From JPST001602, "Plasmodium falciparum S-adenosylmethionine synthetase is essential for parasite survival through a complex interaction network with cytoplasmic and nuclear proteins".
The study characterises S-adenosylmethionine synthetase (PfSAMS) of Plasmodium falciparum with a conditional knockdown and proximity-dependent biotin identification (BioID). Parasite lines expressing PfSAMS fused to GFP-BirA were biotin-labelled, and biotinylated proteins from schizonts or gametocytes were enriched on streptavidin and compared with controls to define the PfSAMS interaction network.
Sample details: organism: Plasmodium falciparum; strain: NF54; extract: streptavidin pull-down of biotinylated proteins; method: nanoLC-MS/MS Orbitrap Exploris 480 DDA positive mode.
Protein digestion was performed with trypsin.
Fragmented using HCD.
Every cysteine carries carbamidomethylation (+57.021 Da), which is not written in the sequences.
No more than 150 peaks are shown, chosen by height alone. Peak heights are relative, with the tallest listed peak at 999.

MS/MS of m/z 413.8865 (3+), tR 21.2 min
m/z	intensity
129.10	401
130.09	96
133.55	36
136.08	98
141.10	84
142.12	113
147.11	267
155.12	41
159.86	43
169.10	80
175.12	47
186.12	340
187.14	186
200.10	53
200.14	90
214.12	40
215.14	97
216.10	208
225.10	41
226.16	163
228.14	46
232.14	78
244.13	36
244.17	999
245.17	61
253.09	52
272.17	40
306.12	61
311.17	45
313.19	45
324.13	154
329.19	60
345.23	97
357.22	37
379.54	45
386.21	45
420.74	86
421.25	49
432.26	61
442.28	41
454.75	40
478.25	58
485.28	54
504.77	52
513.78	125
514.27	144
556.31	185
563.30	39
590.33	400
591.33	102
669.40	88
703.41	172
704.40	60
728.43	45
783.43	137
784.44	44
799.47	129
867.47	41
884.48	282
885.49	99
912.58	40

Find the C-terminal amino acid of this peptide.
It is arginine (R).

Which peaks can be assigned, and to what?
| m/z | ion |
|---|---|
| 175.12 | y1 |
| 186.12 | a2 |
| 214.12 | b2 |
| 232.14 | y2 |
| 324.13 | internal ADH |
| 345.23 | y3 |
| 420.74 | y8++ |
| 432.26 | y4 |
| 478.25 | y9++ |
| 504.77 | b10++ |
| 513.78 | y10++ |
| 514.27 | y10++ isotope |
| 563.30 | y11++ |
| 590.33 | y6 |
| 591.33 | y6 isotope |
| 703.41 | y7 |

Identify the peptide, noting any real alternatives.
NVADHLGTSLGR
Confidence: confident, 99%

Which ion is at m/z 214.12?
The peak at m/z 214.12 belongs to b2, i.e. the first 2 residues (NV), charge 1+.

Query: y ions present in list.
y1, y2, y3, y4, y6, y7, y8, y9, y10 and y11.

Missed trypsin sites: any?
Missed cleavages: none.